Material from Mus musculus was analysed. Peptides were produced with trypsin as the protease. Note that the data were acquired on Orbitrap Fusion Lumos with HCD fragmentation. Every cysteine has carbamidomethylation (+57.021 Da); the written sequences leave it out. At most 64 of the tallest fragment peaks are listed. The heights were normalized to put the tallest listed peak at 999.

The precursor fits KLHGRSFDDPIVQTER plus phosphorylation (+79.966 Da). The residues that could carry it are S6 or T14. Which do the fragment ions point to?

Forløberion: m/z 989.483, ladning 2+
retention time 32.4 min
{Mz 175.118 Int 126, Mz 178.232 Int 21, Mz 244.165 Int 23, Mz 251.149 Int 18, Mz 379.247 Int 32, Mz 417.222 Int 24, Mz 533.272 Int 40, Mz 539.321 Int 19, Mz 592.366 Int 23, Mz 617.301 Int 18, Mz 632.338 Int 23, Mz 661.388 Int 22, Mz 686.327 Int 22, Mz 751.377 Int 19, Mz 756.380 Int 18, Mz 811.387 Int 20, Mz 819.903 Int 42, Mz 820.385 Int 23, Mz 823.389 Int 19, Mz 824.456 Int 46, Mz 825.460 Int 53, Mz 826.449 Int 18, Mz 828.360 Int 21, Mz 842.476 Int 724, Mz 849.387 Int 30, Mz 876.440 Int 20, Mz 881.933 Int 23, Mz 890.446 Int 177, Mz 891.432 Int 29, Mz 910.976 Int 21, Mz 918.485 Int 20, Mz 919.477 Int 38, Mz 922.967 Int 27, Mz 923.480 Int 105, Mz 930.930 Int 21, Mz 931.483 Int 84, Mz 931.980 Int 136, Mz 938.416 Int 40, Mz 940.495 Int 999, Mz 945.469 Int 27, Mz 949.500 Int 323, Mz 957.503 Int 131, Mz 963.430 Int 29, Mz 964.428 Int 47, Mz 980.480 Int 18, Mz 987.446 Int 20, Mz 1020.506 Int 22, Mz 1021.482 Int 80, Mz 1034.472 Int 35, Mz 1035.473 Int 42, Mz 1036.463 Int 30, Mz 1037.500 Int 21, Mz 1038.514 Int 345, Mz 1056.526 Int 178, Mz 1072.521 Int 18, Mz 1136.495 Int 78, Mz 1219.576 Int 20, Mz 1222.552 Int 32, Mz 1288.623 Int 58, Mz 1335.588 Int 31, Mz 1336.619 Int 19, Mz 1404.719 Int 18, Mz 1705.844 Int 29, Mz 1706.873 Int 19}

The fragment evidence, y7 at 842.476, y8 at 957.503 and b9 at 1136.495, agrees with S6 but not with T14. Localized to S6: KLHGRS(ph)FDDPIVQTER.

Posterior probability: 0.99
Peak assignments:
940.495,precursor-H3PO4(2+)
842.476,y7
1038.514,b9-H3PO4
957.503,y8
175.118,y1
923.480,b8-H3PO4
1136.495,b9
1288.623,y11-H3PO4
825.460,y7-NH3
824.456,y7-H2O
819.903,y14-H3PO4(2+)
533.272,y4
379.247,b3
1705.844,b15-H3PO4
632.338,y5
592.366,b5
661.388,b6-H3PO4
876.440,y15-H3PO4(2+)
1219.576,y10
539.321,int PIVQT
751.377,y13-H3PO4(2+)
1072.521,y9
980.480,precursor-H2O(2+)
251.149,int LH